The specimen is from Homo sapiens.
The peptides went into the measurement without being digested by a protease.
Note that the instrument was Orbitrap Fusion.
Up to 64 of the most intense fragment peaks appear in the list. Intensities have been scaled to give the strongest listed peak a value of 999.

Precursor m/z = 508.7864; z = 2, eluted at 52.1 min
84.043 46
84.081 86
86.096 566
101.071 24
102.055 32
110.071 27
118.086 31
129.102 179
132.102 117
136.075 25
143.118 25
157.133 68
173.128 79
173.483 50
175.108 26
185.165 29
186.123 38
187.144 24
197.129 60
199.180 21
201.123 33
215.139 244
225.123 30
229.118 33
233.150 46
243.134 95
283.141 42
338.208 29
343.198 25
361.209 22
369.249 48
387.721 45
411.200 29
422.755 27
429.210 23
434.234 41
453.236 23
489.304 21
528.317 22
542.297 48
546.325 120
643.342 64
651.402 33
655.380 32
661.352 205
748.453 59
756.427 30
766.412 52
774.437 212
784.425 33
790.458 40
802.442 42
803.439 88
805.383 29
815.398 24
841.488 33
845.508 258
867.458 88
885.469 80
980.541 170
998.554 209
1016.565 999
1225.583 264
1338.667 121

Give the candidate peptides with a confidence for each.
ELLDGKQTL
Chance of being right: 0.99

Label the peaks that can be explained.
84.04 (Imm-E-H2O), 84.08 (Imm-K-NH3), 86.10 (Imm-L/I), 101.07 (Imm-Q), 102.06 (a1+), 132.10 (y1+), 215.14 (a2+), 225.12 (b2-H2O+), 233.15 (y2+), 243.13 (b2+), 338.21 (b3-H2O+), 343.20 (y3-H2O+), 361.21 (y3+), 387.72 (y7++), 429.21 (int(DGKQ)), 434.23 (b8-H2O++), 453.24 (b4-H2O+), 489.30 (y4+), 528.32 (y5-H2O+), 546.33 (y5+), 643.34 (y6-H2O+), 661.35 (y6+), 756.43 (y7-H2O+), 766.41 (b7-H2O+), 774.44 (y7+), 784.43 (b7+), 867.46 (b8-H2O+), 885.47 (b8+), 1016.57 (prec+)

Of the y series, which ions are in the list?
y1, y2, y3, y4, y5, y6 and y7.

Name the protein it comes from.
Condensin complex subunit 1 (NCAPD2, Q15021), residues 1003 to 1011.

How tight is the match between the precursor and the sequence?
The m/z calculates to 508.7848, so the error is +3.2 ppm.